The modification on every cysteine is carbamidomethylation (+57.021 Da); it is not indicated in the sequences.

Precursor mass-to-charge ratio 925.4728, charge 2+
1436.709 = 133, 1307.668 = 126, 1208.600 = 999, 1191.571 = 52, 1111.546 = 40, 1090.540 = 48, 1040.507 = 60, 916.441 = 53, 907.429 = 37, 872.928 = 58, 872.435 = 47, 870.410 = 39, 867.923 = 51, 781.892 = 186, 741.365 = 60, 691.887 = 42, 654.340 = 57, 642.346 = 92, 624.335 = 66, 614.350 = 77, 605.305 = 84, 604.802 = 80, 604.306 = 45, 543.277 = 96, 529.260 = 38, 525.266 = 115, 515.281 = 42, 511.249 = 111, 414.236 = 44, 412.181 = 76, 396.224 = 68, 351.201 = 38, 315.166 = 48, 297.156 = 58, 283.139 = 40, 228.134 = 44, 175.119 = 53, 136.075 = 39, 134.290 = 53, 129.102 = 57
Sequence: GGISVEVPAGLEHNQSQK (99%)
Mods: none; Chemical formula: C78H128N24O28; Theoretical neutral mass: 1848.9330 Da; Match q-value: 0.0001; Observed mass: 1848.931 Da; Residues whose order the peaks leave open: G1-I3, G10-L11, N14-K18
Peak labels: y1-H2O (129.102), b3 (228.134), b4-H2O (297.156), b4 (315.166), b5-H2O (396.224), b5 (414.236), a6 (515.281), b6-H2O (525.266), b6 (543.277), y5 (604.306), y11 2+ (604.802), internal PAGLEH (605.305), a7 (614.350), b7-H2O (624.335), b7 (642.346), y12 2+ (654.340), y6 (741.365), y7 (870.410), y9 (1040.507), y10 (1111.546), y11-NH3 (1191.571), y11 (1208.600), y12 (1307.668), y13 (1436.709)

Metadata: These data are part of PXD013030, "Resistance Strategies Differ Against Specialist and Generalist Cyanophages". Sample conditions: organism: Synechococcus; treatment: cyanophage infection. Proteolysis: trypsin. The spectra come from Q Exactive, and fragmentation was by HCD.